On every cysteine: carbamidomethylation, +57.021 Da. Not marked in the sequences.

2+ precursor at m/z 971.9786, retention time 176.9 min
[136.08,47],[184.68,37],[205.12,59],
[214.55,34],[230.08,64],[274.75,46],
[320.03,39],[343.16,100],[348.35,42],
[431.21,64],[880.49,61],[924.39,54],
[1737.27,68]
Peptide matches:
1. NDIFAIGSLMDDYLGLVS, toss-up, 60%
2. other, toss-up, 40%
Neutral mass: 1941.943 Da
What each peak is:
m/z 343.16: b3
m/z 230.08: b2
m/z 205.12: y2
m/z 136.08: Imm-Y

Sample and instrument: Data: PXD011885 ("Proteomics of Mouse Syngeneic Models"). Sample organism: Mus musculus. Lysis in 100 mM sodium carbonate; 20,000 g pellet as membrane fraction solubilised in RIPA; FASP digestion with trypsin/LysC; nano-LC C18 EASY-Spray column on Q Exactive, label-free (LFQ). Sample details: strain: LLCsr; tumor type: lung cancer; extract: membrane-enriched fraction. Digestion protease: trypsin. Recorded with HCD fragmentation (instrument: Q Exactive).